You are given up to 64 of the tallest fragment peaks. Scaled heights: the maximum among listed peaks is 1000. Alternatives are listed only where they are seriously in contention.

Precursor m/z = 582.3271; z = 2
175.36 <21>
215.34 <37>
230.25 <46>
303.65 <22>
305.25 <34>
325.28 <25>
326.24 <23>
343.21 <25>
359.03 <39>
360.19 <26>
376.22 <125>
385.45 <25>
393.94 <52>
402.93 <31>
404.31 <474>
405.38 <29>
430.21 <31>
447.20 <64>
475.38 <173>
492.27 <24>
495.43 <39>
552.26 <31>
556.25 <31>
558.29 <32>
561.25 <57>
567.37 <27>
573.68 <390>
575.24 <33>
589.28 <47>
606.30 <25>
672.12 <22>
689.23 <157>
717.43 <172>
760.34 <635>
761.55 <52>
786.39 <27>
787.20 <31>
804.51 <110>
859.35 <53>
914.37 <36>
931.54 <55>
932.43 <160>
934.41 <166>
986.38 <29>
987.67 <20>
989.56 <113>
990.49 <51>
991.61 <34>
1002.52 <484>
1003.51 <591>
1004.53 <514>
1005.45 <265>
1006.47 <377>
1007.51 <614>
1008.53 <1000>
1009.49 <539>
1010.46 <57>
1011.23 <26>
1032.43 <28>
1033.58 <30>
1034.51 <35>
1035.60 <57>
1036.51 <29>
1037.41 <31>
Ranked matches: {"[TMTpro]-VANQSQGR": 0.99}
Modified residues: a TMTpro tag on the N-terminus | Monoisotopic mass: 1162.6379 Da | Precursor mass error: +1.5 ppm | Intensity explained: 33% | Backbone bonds with an ion: 7 of 7 | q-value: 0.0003 | Protein: Peroxisomal membrane protein 11A (Pex11a, Q9Z211) | Residues: 7-14 | Species: Mus musculus | Measured neutral mass: 1162.640 Da | Order not shown by the fragments: none
Peaks accounted for: y3 at 360.19, y4 at 447.20, y5 at 575.24, y6 at 689.23, y7 at 760.34, b1 at 404.31, b2 at 475.38, b3 at 589.28, b4 at 717.43, b5 at 804.51, b6 at 932.43, b7 at 989.56, y3-NH3 at 343.21, y4-NH3 at 430.21, y5-NH3 at 558.29, b5-H2O at 786.39, a1 at 376.22, prec-H2O++ at 573.68, b1 isotope at 405.38, b7 isotope at 990.49

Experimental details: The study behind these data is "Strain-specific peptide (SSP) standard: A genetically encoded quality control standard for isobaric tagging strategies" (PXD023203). The specimen is from Mus musculus. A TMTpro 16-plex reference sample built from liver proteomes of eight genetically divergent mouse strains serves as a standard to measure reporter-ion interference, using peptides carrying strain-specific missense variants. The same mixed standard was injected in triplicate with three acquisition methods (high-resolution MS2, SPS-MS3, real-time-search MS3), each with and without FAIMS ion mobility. Experimental condition: material: liver; mixed channels: liver from 8 mouse strains (129S1/SvImJ, A/J, C57BL/6J, CAST/EiJ, NOD/ShiLtJ, NZO/HlLtJ, PWK/PhJ, WSB/EiJ). Protein digestion was performed with trypsin. Tandem mass spectra were obtained on Orbitrap Eclipse by means of CID fragmentation. Fragment masses are of low resolution, good to about 0.5 m/z.